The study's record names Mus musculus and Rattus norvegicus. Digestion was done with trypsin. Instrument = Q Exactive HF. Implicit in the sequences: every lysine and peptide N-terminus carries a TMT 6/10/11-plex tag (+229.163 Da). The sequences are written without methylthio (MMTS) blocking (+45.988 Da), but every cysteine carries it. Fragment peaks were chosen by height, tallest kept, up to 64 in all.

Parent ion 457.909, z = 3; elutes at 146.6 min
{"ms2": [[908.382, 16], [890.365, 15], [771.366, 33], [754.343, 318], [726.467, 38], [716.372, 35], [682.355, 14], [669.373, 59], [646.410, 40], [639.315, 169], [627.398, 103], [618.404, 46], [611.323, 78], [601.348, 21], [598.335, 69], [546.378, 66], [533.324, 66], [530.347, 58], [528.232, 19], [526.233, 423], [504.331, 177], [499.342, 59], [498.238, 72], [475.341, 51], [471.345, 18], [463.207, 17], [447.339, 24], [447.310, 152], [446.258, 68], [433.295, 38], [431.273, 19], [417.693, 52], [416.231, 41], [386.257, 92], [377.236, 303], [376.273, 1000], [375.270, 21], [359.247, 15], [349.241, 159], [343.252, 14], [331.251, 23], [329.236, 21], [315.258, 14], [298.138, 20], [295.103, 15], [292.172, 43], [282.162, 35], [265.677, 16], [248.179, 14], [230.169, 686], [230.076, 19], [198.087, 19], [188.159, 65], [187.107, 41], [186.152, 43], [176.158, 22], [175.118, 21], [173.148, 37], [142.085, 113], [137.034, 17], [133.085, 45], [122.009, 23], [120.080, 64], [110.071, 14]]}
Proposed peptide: FCLDNGAK
Assignment confidence: very high
Calculated mass: 1370.7092 Da | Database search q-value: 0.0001 | Observed mass: 1370.705 Da | Order taken from the database: none
Fragment matches:
- imm F, 120.080
- internal DN, 230.076
- whole tag, 230.169
- a1, 349.241
- y1-NH3, 359.247
- y1, 376.273
- b1, 377.236
- y2, 447.310
- y3, 504.331
- b2, 526.233
- y4-NH3, 601.348
- a3, 611.323
- b3, 639.315
- y5-NH3, 716.372
- b4, 754.343
- b6-NH3, 908.382